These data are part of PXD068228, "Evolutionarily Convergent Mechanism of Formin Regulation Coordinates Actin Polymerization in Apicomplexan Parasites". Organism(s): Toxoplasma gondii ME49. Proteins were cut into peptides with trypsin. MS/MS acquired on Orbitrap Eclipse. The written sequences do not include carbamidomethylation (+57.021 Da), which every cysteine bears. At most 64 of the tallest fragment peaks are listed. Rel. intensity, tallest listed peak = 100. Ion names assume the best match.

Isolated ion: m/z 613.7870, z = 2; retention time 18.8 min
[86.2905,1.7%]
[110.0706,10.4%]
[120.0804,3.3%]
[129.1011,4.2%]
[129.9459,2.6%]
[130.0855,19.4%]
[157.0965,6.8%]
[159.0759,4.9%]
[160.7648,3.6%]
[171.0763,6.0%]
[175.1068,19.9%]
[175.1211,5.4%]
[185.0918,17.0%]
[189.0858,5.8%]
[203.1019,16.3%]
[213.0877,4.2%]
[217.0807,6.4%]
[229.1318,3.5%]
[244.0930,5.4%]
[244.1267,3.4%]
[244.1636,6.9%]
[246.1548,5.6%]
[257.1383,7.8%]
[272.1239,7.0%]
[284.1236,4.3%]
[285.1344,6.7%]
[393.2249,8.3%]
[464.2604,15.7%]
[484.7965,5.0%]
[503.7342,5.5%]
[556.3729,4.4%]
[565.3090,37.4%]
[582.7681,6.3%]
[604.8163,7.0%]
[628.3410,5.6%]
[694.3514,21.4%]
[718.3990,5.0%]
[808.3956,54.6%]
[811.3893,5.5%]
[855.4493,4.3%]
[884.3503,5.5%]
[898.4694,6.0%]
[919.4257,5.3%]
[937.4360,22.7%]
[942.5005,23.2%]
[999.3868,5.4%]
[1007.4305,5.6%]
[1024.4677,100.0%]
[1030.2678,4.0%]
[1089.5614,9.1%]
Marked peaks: 120.0804 (imm. F) | 171.0763 (int TS-H2O) | 175.1068 (a2) | 175.1211 (y1) | 185.0918 (b2-H2O) | 189.0858 (int TS) | 203.1019 (b2) | 217.0807 (int SE) | 229.1318 (y2-NH3) | 244.0930 (int EN) | 246.1548 (y2) | 272.1239 (b3-H2O) | 393.2249 (y3) | 464.2604 (y4) | 503.7342 (y9-H2O 2+) | 565.3090 (y5) | 694.3514 (y6) | 808.3956 (y7) | 919.4257 (y8-H2O) | 937.4360 (y8) | 1007.4305 (y9-NH3) | 1024.4677 (y9)
Candidates:
#1 TTSENETAFAR (confidence 99%)
Formula: C50H79N15O21
Calculated monoisotopic mass: 1225.5575 Da
Explained intensity: 67%